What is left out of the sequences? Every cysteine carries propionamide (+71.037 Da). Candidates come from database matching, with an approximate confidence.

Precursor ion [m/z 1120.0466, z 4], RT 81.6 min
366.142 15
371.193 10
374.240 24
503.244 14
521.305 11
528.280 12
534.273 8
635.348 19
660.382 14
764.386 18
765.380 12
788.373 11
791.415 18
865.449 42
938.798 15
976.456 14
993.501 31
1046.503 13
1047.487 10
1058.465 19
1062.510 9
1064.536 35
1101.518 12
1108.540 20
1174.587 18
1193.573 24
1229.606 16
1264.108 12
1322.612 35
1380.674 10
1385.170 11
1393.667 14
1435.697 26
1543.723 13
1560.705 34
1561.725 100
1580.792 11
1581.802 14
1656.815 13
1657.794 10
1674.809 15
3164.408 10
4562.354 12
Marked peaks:
374.24: y(3) +NIK
521.31: y(4) +F
635.35: y(5) +N
764.39: y(6) +E
865.45: y(7) +T
993.50: y(8) +Q
1064.54: y(9) +A
1193.57: y(10) +E
1322.61: y(11) +E
1435.70: y(12) +L
1046.50: b(9)
1174.59: b(10) +K
1108.54: b(21)++
1393.67: b(26)++
976.46: y(8)-NH3
1674.81: y(14)-NH3
1264.11: b(24)-NH3++
1385.17: b(26)-NH3++
371.19: internal ELQ
Putative peptide: FQGLQQQESKPDGLVADSSAELQSLEQQLEEAQTENFNIK
Assignment confidence: 90%
Next best: nothing close
Error: +0.1 ppm | Intensity explained: 49% | Bonds covered: 14 of 39 | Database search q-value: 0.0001 | Taxon: Bos taurus

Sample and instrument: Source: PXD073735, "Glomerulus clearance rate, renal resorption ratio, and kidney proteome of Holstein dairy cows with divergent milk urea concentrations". The biological source of the sample is Bos taurus. The digesting enzyme was trypsin. MS/MS acquired on Q Exactive HF.